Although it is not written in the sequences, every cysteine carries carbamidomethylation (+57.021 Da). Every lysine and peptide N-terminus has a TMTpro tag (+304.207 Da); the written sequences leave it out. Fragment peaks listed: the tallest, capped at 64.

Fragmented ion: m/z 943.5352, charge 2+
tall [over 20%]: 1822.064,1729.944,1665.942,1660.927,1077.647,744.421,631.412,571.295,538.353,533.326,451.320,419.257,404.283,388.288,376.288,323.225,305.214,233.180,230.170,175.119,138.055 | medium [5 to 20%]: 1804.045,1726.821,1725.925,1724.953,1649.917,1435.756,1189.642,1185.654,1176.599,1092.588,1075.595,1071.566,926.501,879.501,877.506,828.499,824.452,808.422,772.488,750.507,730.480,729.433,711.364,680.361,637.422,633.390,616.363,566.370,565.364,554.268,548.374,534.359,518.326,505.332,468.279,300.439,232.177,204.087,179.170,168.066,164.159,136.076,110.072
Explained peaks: y1 = 451.320 | y2 = 538.353 | y3 = 637.422 | y4 = 750.507 | y7 = 1077.647 | b1 = 404.283 | b2 = 533.326 | b3 = 680.361 | b4 = 808.422 | b3-CH4SO = 616.363 | b4-CH4SO = 744.421 | b7-CH4SO = 1071.566 | a1 = 376.288 | a2 = 505.332 | whole tag = 305.214
Putative IDs: {"VEM(ox)QPTELVSK as its M+1 isotope": "90%"}
Mods: oxidation on M3 | Formula: C70[13C]14H143N15[15N]4O26S | Calculated monoisotopic mass: 1884.0523 Da | Intensity explained: 34% | Backbone bonds with an ion: 8 of 10 | Stretches of unproven order: P5-E7
Another precursor seems to contribute: NVLVTEDNVM(ox)K/2 at m/z 943.53, with b2 = 518.326 | b3 = 631.412 | b4 = 730.480 | b7 = 1075.595 | b8 = 1189.642

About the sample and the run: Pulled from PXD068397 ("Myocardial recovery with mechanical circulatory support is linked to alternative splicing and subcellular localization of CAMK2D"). Material from Homo sapiens was analysed. Enzyme: trypsin. Acquired on Q Exactive HF-X. Fragment m/z values are singly charged equivalents where a charge could be assigned, and as recorded otherwise.